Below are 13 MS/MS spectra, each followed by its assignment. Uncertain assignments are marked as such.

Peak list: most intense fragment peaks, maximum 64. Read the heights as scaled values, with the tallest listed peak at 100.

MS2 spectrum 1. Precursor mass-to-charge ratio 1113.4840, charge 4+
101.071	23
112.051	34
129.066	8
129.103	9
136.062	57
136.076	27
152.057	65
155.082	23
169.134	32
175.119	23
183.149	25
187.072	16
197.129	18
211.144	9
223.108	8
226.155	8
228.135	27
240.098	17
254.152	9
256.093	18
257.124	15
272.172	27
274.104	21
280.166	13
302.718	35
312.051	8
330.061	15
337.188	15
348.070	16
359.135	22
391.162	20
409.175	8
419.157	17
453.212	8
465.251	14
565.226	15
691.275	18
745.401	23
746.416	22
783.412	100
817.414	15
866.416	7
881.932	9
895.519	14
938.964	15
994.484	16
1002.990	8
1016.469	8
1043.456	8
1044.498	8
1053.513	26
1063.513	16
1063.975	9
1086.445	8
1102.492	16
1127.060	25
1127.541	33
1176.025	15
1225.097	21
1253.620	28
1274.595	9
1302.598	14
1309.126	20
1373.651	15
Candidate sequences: {"ADSYQGS[+79.9663]PTQS[+79.9663]PIVQQGPVFTQNESSGSVGRHT[+79.9663]PTQNAPR": "fair", "ADSYQGS[+79.9663]PT[+79.9663]QSPIVQQGPVFTQNESSGSVGRHT[+79.9663]PTQNAPR": "speculative", "ADSYQGSPT[+79.9663]QS[+79.9663]PIVQQGPVFTQNESSGSVGRHT[+79.9663]PTQNAPR": "speculative"}
Positional isomers that this scan does not fully resolve.
Precursor neutral mass: 4449.907 Da
Fragment annotation for the first candidate: {"175.119": "y1+", "272.172": "y2+", "783.412": "y7+", "1102.492": "y20++", "1176.025": "y21++", "1302.598": "y24++", "187.072": "b2+", "274.104": "b3+", "565.226": "b5+", "817.414": "y16-H3PO4++", "881.932": "y17-H3PO4++", "938.964": "y18-H3PO4++", "1002.990": "y19-H3PO4++", "1043.456": "y19-NH3++", "1053.513": "y20-H3PO4++", "1225.097": "y23-H3PO4++", "1253.620": "y24-H3PO4++", "256.093": "b3-H2O+", "419.157": "b4-H2O+", "691.275": "b7-H3PO4+", "254.152": "GPV internal", "101.071": "Q immonium", "136.076": "Y immonium"}

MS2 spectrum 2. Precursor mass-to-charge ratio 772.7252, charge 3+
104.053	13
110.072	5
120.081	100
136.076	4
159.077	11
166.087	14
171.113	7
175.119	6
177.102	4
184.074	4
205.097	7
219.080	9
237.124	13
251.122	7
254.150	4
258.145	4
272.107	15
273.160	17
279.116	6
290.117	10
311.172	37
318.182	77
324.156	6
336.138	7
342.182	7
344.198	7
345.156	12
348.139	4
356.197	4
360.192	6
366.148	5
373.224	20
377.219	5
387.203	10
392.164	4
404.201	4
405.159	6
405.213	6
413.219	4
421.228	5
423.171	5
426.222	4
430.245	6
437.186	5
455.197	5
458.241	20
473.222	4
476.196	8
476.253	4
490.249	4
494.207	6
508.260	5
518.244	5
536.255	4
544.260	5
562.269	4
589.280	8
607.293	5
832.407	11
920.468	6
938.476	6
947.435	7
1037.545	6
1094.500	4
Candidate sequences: {"AALMHELTAVLAFDGSYVNHR selected as M+1": "good"}
Share of listed intensity explained: 29%; Precursor neutral mass: 2315.154 Da (M+1 peak); Order not fixed by the main ion series: A1-M4, H5-A9, L11-A12, G15-V18, N19-H20
Fragment annotation: {"175.119": "y1+", "426.222": "y3+", "832.407": "y7+", "947.435": "y8+", "1094.500": "y9+", "387.203": "b4+", "938.476": "b9+", "1037.545": "b10+", "508.260": "y4-NH3+", "920.468": "b9-H2O+", "104.053": "M immonium", "110.072": "H immonium", "120.081": "F immonium", "136.076": "Y immonium"}

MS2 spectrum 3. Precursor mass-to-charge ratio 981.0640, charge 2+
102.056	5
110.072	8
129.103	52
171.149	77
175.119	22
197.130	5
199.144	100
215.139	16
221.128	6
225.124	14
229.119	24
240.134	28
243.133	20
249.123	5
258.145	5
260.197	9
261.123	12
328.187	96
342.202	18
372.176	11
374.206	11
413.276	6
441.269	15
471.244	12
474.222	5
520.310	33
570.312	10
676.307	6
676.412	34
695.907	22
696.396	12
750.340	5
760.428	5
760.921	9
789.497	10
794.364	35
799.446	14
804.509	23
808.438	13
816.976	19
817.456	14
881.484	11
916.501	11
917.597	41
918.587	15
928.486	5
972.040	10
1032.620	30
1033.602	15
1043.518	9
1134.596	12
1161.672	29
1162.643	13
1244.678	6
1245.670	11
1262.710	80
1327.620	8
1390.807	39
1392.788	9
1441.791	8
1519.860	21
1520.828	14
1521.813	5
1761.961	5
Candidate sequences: {"VVELEKTEDIKRPYLK selected as M+1": "firm"}
Share of listed intensity explained: 81%; Precursor neutral mass: 1960.113 Da (M+1 peak); Order not fixed by the main ion series: P13-Y14, L15-K16
Fragment annotation: {"260.197": "y2+", "520.310": "y4+", "676.412": "y5+", "804.509": "y6+", "917.597": "y7+", "1032.620": "y8+", "1161.672": "y9+", "1262.710": "y10+", "1390.807": "y11+", "695.907": "y11++", "1519.860": "y12+", "760.428": "y12++", "816.976": "y13++", "1761.961": "y14+", "881.484": "y14++", "199.144": "b2+", "328.187": "b3+", "441.269": "b4+", "570.312": "b5+", "799.446": "b7+", "928.486": "b8+", "1043.518": "b9+", "129.103": "y1-H2O+", "1244.678": "y10-H2O+", "1245.670": "y10-NH3+", "1520.828": "b13-NH3+", "760.921": "b13-NH3++", "171.149": "a2+", "413.276": "a4+", "972.040": "precursor-NH3++", "215.139": "EL-CO internal", "225.124": "EL-H2O internal", "229.119": "VE internal", "240.134": "EK-H2O internal", "243.133": "EL internal", "258.145": "EK internal", "261.123": "PY internal", "342.202": "VEL internal", "372.176": "ELE internal", "374.206": "PYL internal", "471.244": "VELE internal", "474.222": "KTED internal", "102.056": "E immonium"}

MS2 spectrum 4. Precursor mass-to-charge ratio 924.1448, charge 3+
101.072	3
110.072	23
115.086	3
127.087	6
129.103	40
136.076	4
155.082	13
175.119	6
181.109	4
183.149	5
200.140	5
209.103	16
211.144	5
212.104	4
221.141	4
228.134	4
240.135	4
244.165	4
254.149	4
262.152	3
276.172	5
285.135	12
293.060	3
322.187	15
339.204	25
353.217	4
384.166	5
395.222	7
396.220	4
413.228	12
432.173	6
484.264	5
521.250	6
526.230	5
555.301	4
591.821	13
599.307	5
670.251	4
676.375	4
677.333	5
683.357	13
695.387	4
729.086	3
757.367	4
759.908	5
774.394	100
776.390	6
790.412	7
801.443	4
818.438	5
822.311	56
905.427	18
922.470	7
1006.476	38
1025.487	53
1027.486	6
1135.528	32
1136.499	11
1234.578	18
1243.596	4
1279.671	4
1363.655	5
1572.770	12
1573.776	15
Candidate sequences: {"KFHAAQKEEKPLQVETMPGVVC[+57.0215]SR selected as M+1": "fair", "KFHAAQKEEKPLQ[+0.9840]VETMPGVVC[+57.0215]SR": "speculative"}
The extra dalton could be deamidation or an isotope peak.
Precursor neutral mass: 2769.413 Da (M+1 peak)
Fragment annotation for the first candidate: {"175.119": "y1+", "262.152": "y2+", "521.250": "y4+", "677.333": "y6+", "774.394": "y7+", "905.427": "y8+", "1006.476": "y9+", "1135.528": "y10+", "1234.578": "y11+", "1572.770": "y14+", "276.172": "b2+", "413.228": "b3+", "484.264": "b4+", "555.301": "b5+", "683.357": "b6+", "757.367": "y7-NH3+", "395.222": "b3-H2O+", "695.387": "b12-H2O++", "759.908": "b13-NH3++", "127.087": "PG-CO internal", "155.082": "PG internal", "181.109": "HA-CO internal", "183.149": "PL-CO internal", "200.140": "QV-CO internal", "209.103": "HA internal", "211.144": "PL internal", "228.134": "QV internal", "254.149": "PGV internal", "285.135": "FH internal", "339.204": "PLQ internal", "353.217": "PGVV internal", "101.072": "Q immonium", "110.072": "H immonium", "1573.776": "y14+ isotope"}

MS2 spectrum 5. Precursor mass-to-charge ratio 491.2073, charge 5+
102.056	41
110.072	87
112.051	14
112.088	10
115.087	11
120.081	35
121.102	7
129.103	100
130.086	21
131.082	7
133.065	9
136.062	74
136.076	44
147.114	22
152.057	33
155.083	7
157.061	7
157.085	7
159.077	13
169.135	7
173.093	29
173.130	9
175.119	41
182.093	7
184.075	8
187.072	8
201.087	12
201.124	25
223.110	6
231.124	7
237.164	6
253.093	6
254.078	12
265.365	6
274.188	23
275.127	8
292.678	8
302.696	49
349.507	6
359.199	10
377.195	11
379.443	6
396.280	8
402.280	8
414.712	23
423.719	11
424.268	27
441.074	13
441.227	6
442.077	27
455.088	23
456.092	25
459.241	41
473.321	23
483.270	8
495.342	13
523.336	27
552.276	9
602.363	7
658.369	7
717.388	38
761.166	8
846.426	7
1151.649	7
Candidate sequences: {"KHHAESSSSS[+79.9663]DDGEAEDEAKVR selected as M+1": "speculative", "KHHAESSSS[+79.9663]SDDGEAEDEAKVR selected as M+1": "speculative", "KHHAESSS[+79.9663]SSDDGEAEDEAKVR selected as M+1": "speculative", "KHHAESS[+79.9663]SSSDDGEAEDEAKVR selected as M+1": "speculative"}
Positional isomers that this scan does not fully resolve.
Precursor neutral mass: 2451.000 Da (M+1 peak)
Fragment annotation for the first candidate: {"175.119": "y1+", "274.188": "y2+", "402.280": "y3+", "473.321": "y4+", "237.164": "y4++", "602.363": "y5+", "717.388": "y6+", "359.199": "y6++", "846.426": "y7+", "423.719": "y7++", "459.241": "y8++", "349.507": "y9+++", "552.276": "y10++", "292.678": "y5-H2O++", "414.712": "y7-H2O++", "102.056": "E immonium", "110.072": "H immonium", "112.088": "R-NH3 immonium"}

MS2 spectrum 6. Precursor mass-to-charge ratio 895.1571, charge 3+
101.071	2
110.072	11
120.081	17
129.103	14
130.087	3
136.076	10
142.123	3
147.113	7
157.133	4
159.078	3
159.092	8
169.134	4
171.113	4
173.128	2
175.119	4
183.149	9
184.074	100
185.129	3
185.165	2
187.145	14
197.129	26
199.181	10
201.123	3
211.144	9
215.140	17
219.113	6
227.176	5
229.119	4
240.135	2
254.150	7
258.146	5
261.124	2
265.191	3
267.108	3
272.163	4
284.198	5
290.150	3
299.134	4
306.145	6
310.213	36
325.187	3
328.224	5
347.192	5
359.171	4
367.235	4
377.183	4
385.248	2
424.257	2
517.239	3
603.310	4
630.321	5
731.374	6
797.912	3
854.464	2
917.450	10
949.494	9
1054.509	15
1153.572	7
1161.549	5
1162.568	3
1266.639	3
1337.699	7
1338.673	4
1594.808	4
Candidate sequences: {"LTLLGTSAFALGTVALVHWQQQAEK selected as M+1": "firm"}
Share of listed intensity explained: 59%; Precursor neutral mass: 2682.449 Da (M+1 peak); Order not fixed by the main ion series: L1-T2, L4-A10, G12-V14, A15-L16, A23-E24
Fragment annotation: {"147.113": "y1+", "347.192": "y3+", "603.310": "y5+", "731.374": "y6+", "917.450": "y7+", "1054.509": "y8+", "1153.572": "y9+", "1337.699": "y11+", "797.912": "y14++", "854.464": "y15++", "215.140": "b2+", "328.224": "b3+", "129.103": "y1-H2O+", "130.087": "y1-NH3+", "258.146": "y2-H2O+", "197.129": "b2-H2O+", "310.213": "b3-H2O+", "187.145": "a2+", "157.133": "AL-CO internal", "159.078": "GT internal", "171.113": "LG internal", "173.128": "TV-CO internal", "185.129": "AL internal", "199.181": "LL-CO internal", "201.123": "TV internal", "219.113": "AF internal", "227.176": "LL internal", "254.150": "LGT-H2O internal", "272.163": "LGT internal", "284.198": "LLG internal", "290.150": "AFA internal", "306.145": "SAF internal", "377.183": "SAFA internal", "385.248": "TLLG internal", "101.071": "Q immonium", "110.072": "H immonium", "120.081": "F immonium", "159.092": "W immonium"}

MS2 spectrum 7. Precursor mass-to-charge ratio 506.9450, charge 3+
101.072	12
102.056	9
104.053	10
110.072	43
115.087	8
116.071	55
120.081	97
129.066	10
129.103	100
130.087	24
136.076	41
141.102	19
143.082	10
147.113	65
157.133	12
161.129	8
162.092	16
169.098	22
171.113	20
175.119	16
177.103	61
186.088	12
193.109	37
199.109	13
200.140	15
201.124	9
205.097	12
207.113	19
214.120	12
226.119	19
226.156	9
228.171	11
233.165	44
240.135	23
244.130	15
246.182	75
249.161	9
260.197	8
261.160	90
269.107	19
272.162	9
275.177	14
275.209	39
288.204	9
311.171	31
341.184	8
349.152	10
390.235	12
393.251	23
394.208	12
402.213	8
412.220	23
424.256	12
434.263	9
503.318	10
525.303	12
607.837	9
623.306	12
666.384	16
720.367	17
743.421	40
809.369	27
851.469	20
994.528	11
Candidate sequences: {"TPAAAIE[+14.0157]GQYIDKK": "good"}
Error: +2.8 ppm; Share of listed intensity explained: 35%; Precursor neutral mass: 1517.813 Da; Order not fixed by the main ion series: T1-P2, G8-Q9
Fragment annotation: {"147.113": "y1+", "275.209": "y2+", "390.235": "y3+", "503.318": "y4+", "666.384": "y5+", "851.469": "y7+", "994.528": "y8+", "199.109": "b2+", "341.184": "b4+", "412.220": "b5+", "525.303": "b6+", "129.103": "y1-H2O+", "130.087": "y1-NH3+", "394.208": "b5-H2O+", "171.113": "a2+", "214.120": "AAA internal", "240.135": "PAA internal", "311.171": "PAAA internal", "349.152": "GQY internal", "424.256": "PAAAI internal", "101.072": "Q immonium", "136.076": "Y immonium"}

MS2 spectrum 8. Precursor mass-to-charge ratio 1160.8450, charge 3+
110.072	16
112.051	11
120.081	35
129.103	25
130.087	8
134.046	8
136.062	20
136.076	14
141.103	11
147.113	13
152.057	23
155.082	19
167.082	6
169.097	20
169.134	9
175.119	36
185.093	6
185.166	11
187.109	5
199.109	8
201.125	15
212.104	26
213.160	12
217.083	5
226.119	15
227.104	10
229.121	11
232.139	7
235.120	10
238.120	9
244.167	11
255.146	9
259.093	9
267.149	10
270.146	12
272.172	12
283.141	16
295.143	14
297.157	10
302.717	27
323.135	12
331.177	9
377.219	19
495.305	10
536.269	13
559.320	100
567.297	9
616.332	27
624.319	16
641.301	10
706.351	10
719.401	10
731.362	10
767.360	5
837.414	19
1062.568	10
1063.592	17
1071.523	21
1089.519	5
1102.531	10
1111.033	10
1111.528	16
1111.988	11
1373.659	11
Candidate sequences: {"RAPAVSHATNQNYAS[+79.9663]PTESEFS[+79.9663]ELDGPESVK selected as M+2": "speculative", "RAPAVSHATNQNYAS[+79.9663]PTES[+79.9663]EFSELDGPESVK selected as M+2": "speculative", "RAPAVSHATNQNYAS[+79.9663]PT[+79.9663]ESEFSELDGPESVK selected as M+2": "speculative", "RAPAVSHATNQNYASPTES[+79.9663]EFS[+79.9663]ELDGPESVK selected as M+2": "speculative"}
Positional isomers that this scan does not fully resolve.
Precursor neutral mass: 3479.513 Da (M+2 peak)
Fragment annotation for the first candidate: {"147.113": "y1+", "616.332": "y6+", "731.362": "y7+", "495.305": "b5+", "719.401": "b7+", "567.297": "b11++", "624.319": "b12++", "129.103": "y1-H2O+", "130.087": "y1-NH3+", "110.072": "H immonium", "120.081": "F immonium", "136.076": "Y immonium"}

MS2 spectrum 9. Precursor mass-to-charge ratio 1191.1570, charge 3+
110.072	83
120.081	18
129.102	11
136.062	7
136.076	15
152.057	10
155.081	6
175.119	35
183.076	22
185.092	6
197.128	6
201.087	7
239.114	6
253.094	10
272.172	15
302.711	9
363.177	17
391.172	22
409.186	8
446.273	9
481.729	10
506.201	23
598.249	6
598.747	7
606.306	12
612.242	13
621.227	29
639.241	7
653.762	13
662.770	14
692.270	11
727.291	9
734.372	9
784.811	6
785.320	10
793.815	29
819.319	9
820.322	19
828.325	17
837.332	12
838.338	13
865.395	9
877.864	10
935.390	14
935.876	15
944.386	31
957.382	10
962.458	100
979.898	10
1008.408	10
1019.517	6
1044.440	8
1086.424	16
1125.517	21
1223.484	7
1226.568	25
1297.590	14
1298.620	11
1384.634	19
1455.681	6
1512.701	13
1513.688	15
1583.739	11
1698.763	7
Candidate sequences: {"KSKC[+57.0215]DGALPS[+79.9663]C[+57.0215]AAC[+57.0215]ASVYGTEC[+57.0215]IYDPNSDHR selected as M+2": "speculative", "KS[+79.9663]KC[+57.0215]DGALPSC[+57.0215]AAC[+57.0215]ASVYGTEC[+57.0215]IYDPNSDHR selected as M+2": "speculative"}
Positional isomers that this scan does not fully resolve.
Precursor neutral mass: 3570.449 Da (M+2 peak)
Fragment annotation for the first candidate: {"175.119": "y1+", "363.177": "y6++", "1223.484": "y21++", "793.815": "b14++", "784.811": "b14-H2O++", "820.322": "b15-H2O++", "110.072": "H immonium", "136.076": "Y immonium"}

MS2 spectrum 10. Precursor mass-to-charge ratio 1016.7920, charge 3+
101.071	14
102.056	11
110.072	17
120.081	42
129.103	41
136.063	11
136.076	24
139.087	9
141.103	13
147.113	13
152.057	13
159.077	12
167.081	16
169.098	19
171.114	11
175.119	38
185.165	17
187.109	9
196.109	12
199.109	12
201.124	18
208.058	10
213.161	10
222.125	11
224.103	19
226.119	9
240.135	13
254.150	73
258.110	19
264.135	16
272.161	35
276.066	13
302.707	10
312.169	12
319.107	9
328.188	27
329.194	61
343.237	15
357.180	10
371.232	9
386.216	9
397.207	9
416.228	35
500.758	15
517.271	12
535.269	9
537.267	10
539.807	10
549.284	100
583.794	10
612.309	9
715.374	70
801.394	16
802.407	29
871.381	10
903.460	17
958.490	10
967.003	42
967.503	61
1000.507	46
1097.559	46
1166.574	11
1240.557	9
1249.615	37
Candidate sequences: {"ASLVDC[+57.0215]IC[+57.0215]TGYQELATS[+79.9663]PPTSPTTSPGR selected as M+2": "good"}
Share of listed intensity explained: 60%; Precursor neutral mass: 3047.354 Da (M+2 peak); Order not fixed by the main ion series: A1-S2, D5-S17, P22-T23, P26-G27
Fragment annotation: {"175.119": "y1+", "329.194": "y3+", "416.228": "y4+", "517.271": "y5+", "715.374": "y7+", "802.407": "y8+", "903.460": "y9+", "1000.507": "y10+", "500.758": "y10++", "1097.559": "y11+", "549.284": "y11++", "159.077": "b2+", "272.161": "b3+", "371.232": "b4+", "312.169": "y3-NH3+", "1166.574": "y12-H3PO4+", "583.794": "y12-H3PO4++", "254.150": "b3-H2O+", "343.237": "a4+", "171.114": "PT-CO internal", "185.165": "LV-CO internal", "199.109": "PT internal", "201.124": "SL internal", "213.161": "LV internal", "258.110": "QE internal", "276.066": "DC[+57.0215] internal", "319.107": "C[+57.0215]TG internal", "328.188": "LVD internal", "101.071": "Q immonium", "102.056": "E immonium", "136.076": "Y immonium"}

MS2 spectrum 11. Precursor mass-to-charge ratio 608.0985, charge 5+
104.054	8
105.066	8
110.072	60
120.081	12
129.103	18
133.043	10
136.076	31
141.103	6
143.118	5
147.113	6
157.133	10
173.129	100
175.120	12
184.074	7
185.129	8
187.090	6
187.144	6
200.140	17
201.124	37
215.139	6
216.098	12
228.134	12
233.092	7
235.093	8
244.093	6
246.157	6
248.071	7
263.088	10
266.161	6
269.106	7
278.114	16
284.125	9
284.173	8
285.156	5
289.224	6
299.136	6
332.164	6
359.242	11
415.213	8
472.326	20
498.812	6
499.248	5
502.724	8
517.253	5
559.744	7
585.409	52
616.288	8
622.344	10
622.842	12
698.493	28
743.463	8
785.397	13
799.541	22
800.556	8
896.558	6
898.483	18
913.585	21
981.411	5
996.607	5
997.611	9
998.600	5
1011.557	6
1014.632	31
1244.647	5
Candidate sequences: {"YNLGVSC[+57.0215]INIGC[+57.0215]HAEAAGHLLAALDMHK selected as M+1": "fair", "YNLGVSC[+57.0215]IN[+0.9840]IGC[+57.0215]HAEAAGHLLAALDMHK": "speculative"}
The extra dalton could be deamidation or an isotope peak.
Precursor neutral mass: 3035.456 Da (M+1 peak)
Fragment annotation for the first candidate: {"147.113": "y1+", "284.173": "y2+", "415.213": "y3+", "785.397": "y7+", "898.483": "y8+", "278.114": "b2+", "129.103": "y1-H2O+", "266.161": "y2-H2O+", "285.156": "NLG internal", "104.054": "M immonium", "110.072": "H immonium", "133.043": "C(cam) immonium", "136.076": "Y immonium"}

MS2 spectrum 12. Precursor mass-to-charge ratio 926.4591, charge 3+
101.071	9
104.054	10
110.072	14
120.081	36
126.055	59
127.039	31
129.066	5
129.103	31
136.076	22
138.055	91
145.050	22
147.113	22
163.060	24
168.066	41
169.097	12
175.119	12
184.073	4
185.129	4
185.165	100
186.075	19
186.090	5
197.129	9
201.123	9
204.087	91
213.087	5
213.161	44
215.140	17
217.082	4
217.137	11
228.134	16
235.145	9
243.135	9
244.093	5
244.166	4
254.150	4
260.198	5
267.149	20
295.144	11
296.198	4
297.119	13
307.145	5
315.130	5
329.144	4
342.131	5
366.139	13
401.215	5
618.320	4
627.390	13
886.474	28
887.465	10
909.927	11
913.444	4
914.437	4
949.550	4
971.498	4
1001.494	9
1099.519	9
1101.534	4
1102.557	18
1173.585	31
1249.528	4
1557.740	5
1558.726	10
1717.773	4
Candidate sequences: {"VIEGQDTTLTAMENVATDGSDRPLNK selected as M+2": "good"}
Share of listed intensity explained: 32%; Precursor neutral mass: 2776.355 Da (M+2 peak); Order not fixed by the main ion series: V1-I2, E3-L9, T10-V15, G19-D21, R22-N25
Fragment annotation: {"147.113": "y1+", "627.390": "y5+", "886.474": "y8+", "1001.494": "y9+", "1102.557": "y10+", "1173.585": "y11+", "909.927": "y17++", "213.161": "b2+", "129.103": "y1-H2O+", "185.165": "a2+", "297.119": "EGQ-H2O internal", "315.130": "EGQ internal", "101.071": "Q immonium", "104.054": "M immonium"}

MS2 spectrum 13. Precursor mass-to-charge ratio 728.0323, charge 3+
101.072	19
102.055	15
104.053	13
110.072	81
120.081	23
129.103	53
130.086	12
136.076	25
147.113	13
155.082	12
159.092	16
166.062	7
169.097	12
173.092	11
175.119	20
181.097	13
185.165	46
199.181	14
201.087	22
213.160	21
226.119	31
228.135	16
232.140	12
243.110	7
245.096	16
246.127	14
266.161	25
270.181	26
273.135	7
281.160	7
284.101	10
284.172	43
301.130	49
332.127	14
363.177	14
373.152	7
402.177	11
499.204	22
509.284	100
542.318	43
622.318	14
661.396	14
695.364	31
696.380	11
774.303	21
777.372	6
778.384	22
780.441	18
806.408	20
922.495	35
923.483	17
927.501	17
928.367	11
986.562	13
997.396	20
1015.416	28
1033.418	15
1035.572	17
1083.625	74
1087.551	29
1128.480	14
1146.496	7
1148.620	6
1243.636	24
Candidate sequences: {"YHTGADEATSIIVQWPQHK selected as M+1": "firm"}
Share of listed intensity explained: 45%; Precursor neutral mass: 2181.075 Da (M+1 peak); Order not fixed by the main ion series: Y1-H2, G4-E7, A8-S10, V13-Q14, P16-Q17
Fragment annotation: {"147.113": "y1+", "284.172": "y2+", "509.284": "y4+", "695.364": "y5+", "922.495": "y7+", "1035.572": "y8+", "301.130": "b2+", "402.177": "b3+", "774.303": "b7+", "1033.418": "b10+", "1146.496": "b11+", "129.103": "y1-H2O+", "130.086": "y1-NH3+", "266.161": "y2-H2O+", "1015.416": "b10-H2O+", "273.135": "a2+", "363.177": "PQH internal", "101.072": "Q immonium", "102.055": "E immonium", "110.072": "H immonium", "136.076": "Y immonium", "159.092": "W immonium"}

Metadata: Sample source (organism): Neurospora crassa. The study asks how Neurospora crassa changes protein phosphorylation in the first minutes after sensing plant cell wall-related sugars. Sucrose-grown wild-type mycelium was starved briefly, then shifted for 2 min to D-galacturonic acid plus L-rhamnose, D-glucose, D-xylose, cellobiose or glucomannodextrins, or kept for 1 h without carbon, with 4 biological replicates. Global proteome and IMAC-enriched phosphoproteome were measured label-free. Enzymatic digestion was performed using trypsin. Instrument: Q Exactive.